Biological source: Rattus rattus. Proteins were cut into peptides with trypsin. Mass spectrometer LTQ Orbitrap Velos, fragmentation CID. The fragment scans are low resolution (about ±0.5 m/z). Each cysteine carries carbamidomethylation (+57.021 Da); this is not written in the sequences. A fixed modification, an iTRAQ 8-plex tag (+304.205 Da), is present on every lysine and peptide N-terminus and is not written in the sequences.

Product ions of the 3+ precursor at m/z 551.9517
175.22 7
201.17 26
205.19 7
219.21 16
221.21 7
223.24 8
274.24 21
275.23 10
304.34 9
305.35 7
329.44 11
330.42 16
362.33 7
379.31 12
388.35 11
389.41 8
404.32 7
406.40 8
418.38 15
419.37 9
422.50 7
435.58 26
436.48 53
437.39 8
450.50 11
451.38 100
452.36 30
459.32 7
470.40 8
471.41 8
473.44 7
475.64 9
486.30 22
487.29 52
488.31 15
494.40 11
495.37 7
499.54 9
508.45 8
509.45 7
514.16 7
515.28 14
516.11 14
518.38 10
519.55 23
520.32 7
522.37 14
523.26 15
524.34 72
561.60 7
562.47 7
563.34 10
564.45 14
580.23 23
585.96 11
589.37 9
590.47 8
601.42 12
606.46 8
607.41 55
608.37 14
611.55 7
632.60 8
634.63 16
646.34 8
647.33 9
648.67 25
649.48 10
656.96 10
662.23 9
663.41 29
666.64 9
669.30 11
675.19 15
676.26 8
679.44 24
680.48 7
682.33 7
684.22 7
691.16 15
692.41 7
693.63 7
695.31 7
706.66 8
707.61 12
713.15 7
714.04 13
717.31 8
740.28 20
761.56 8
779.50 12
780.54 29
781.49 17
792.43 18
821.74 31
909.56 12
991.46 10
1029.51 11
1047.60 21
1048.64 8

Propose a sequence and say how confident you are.
NSTPSAELM[Oxidation]EVR, 99%

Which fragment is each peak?
m/z 524.34: y9^2
m/z 607.41: b3
m/z 487.29: b7-H2O^2
m/z 663.41: y5
m/z 274.24: y2
m/z 1047.60: y9
m/z 792.43: y6
m/z 691.16: b10^2
m/z 608.37: b3 M+1
m/z 991.46: b7
m/z 589.37: b3-H2O
m/z 646.34: y5-NH3
m/z 1048.64: y9 M+1
m/z 175.22: y1

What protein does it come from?
Neurobeachin (Nbea, A0A8I6AP41, Rattus norvegicus), residues 846 to 857.

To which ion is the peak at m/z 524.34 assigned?
The ion observed at m/z 524.34 is y9^2. It represents the last 9 residues (PSAELMEVR), charge 2+.

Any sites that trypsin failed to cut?
The peptide contains none.